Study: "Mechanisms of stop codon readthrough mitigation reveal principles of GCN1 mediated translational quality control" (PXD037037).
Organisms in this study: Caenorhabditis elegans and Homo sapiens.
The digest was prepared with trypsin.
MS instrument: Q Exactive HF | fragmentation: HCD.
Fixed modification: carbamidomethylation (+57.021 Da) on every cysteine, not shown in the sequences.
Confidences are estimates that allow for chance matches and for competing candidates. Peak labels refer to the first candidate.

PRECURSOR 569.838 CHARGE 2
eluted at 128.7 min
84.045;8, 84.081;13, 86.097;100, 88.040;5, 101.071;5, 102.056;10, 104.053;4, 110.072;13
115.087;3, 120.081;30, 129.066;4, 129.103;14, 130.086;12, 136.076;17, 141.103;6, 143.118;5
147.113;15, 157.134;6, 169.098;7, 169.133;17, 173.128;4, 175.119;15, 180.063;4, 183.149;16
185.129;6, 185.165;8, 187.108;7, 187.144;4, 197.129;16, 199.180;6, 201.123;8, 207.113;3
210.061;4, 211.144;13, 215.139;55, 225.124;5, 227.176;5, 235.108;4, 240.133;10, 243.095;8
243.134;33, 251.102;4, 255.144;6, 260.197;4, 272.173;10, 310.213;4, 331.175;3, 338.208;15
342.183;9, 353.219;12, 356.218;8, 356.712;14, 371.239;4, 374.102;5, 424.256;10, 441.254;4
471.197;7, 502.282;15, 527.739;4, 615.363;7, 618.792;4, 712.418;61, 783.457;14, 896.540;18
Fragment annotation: 175.119 = y(1) | 272.173 = y(2) | 371.239 = y(3) | 502.282 = y(4) | 615.363 = y(5) | 712.418 = y(6) | 356.712 = y(6)²⁺ | 783.457 = y(7) | 896.540 = y(8) | 243.134 = b(2) | 356.218 = b(3) | 255.144 = y(2)-NH3 | 225.124 = b(2)-H2O | 338.208 = b(3)-H2O | 102.056 = a(1) | 215.139 = a(2) | 141.103 = int AP-CO | 157.134 = int LA-CO | 169.098 = int AP | 169.133 = int VP-CO | 183.149 = int PI-CO | 185.129 = int LA | 197.129 = int VP | 199.180 = int IL-CO | 211.144 = int PI | 227.176 = int IL | 342.183 = int PIM | 441.254 = int PIMV | 84.045 = immonium E-H2O | 86.097 = immonium L/I | 104.053 = immonium M
Candidates, best first:
#1 EILAPIMVPR [very strong]
Modified residues: none
Molecular formula: C52H91N13O13S
Monoisotopic mass: 1137.6580 Da
Intensity explained: 67%
Protein match: Glutaminyl-peptide cyclotransferase (CELE_H27A22.1, G5EBT9)
Position in protein: 66-75
Taxon: Caenorhabditis elegans
Observed mass: 1137.661 Da
Order taken from the database: E1-I2